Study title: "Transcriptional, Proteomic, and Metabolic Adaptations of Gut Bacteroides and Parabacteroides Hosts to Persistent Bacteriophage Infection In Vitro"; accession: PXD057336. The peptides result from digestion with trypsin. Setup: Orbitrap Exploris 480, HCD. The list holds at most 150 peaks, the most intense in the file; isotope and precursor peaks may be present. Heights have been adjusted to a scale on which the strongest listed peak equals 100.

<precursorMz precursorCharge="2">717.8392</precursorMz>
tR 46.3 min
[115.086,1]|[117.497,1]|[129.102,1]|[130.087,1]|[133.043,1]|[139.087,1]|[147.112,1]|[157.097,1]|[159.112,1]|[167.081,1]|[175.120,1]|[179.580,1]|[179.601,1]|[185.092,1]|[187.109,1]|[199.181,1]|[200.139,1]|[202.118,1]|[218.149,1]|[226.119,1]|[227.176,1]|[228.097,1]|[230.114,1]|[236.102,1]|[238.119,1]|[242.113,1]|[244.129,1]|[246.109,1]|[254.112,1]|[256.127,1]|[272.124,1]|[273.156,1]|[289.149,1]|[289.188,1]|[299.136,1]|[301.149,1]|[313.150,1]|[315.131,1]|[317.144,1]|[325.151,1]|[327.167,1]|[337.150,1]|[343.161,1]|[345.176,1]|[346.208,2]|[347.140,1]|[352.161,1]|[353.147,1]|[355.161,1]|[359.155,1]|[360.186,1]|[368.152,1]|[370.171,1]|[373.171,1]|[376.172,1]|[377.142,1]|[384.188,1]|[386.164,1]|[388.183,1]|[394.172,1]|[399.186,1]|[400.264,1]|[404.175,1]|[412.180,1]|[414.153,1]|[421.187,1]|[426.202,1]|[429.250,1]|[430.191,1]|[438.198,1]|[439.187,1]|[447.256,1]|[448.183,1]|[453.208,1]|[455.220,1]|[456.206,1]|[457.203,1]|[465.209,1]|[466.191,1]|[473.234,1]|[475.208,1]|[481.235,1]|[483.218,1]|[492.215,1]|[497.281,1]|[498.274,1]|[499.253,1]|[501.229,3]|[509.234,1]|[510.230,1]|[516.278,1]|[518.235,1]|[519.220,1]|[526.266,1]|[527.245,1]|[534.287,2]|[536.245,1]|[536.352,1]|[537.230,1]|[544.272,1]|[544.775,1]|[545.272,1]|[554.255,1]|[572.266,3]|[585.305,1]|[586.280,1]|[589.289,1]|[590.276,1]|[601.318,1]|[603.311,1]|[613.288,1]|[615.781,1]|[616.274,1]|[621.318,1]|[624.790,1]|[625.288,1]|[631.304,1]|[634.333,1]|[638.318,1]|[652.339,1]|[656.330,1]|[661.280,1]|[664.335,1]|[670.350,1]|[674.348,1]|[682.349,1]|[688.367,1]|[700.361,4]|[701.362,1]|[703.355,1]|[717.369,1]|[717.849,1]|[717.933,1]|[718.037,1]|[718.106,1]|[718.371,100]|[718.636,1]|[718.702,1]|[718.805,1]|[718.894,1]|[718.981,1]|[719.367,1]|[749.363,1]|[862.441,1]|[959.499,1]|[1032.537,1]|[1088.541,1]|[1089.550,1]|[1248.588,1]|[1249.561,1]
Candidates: {"SVC(cam)PELDKEAMR": "90%"}
Modified residues: carbamidomethylation on C3
Formula: C58H99N17O21S2
Monoisotopic mass: 1433.6643 Da
Share of listed intensity explained: 2%
Bond coverage: 6 of 11
Neutral mass: 1433.664 Da
Order not shown by the fragments: S1-V2, P4-E5, K8-M11
What each peak is: 175.12 -> y1, 634.33 -> y5, 749.36 -> y6, 862.44 -> y7, 1088.54 -> y9, 1248.59 -> y10, 624.79 -> y10^2, 187.11 -> b2, 347.14 -> b3, 615.78 -> y10-18^2, 616.27 -> y10-17^2, 159.11 -> a2, 133.04 -> imm(C(cam)), 625.29 -> y10^2 13C, 1089.55 -> y9 13C